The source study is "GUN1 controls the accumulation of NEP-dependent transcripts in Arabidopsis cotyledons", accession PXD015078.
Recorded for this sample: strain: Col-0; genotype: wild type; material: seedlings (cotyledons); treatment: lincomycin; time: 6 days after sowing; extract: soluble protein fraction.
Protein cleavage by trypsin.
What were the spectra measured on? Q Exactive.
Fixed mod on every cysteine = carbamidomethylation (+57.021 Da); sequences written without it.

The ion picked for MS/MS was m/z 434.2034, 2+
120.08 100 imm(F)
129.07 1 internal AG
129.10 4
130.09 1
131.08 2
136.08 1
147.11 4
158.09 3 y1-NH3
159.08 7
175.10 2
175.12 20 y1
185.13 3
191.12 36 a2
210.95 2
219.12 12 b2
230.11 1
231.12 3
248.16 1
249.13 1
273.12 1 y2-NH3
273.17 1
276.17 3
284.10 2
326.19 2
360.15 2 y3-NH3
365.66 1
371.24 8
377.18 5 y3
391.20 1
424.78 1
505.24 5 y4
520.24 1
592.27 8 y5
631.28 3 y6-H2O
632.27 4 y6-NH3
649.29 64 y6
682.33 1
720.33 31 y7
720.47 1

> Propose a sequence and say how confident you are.
- FAGSQSDR - 0.99

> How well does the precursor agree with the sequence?
Calculated m/z: 434.2014; error: +4.6 ppm.

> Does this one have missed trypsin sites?
None.

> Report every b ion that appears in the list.
b2.

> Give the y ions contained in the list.
y1, y3, y4, y5, y6 and y7.